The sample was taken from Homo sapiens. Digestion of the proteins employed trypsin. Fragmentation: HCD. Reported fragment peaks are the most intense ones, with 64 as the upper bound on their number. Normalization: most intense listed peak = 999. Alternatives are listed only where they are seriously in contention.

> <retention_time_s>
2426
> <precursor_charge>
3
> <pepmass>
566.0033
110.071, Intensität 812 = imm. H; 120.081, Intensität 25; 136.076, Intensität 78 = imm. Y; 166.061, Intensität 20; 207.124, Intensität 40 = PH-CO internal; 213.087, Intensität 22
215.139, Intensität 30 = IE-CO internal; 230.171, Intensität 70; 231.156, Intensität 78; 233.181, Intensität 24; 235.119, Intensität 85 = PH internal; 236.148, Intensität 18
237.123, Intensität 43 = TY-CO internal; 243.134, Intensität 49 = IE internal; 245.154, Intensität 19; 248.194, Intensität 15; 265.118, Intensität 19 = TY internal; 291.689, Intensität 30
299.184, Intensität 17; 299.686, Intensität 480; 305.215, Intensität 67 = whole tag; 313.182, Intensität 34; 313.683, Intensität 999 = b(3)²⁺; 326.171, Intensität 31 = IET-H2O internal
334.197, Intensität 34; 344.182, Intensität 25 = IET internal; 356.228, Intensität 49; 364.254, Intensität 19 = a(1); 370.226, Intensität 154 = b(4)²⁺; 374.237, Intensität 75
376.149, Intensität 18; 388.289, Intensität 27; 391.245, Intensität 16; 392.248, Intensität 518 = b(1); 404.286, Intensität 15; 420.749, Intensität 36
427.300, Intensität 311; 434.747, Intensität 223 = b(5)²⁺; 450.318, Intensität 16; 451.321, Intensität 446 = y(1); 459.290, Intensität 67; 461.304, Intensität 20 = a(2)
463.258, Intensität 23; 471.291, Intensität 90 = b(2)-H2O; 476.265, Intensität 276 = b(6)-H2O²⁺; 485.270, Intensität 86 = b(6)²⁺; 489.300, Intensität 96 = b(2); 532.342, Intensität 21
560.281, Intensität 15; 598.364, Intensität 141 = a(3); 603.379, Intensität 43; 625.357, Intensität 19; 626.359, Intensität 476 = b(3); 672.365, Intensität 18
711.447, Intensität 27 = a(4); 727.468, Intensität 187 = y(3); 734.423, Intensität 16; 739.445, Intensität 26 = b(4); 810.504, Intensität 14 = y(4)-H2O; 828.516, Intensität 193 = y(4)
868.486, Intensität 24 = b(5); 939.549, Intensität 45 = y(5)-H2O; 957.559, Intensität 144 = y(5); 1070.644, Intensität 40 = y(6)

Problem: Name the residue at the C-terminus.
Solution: K (lysine).

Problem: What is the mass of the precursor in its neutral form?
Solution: First m/z − 1.00728, then × 3: 1694.988 Da.

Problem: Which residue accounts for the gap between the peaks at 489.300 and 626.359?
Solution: The peaks are 137.059 apart, matching histidine (H) with residue mass 137.059.

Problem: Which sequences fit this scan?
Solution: (tmtpro)-SPHIETYLK(tmtpro)
Match probability: 99%

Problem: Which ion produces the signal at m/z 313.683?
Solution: Ion: b(3)²⁺. m/z: 313.683. Corresponds to the first 3 residues (SPH), charge 2+.

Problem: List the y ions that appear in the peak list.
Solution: y1, y3, y4, y5 and y6.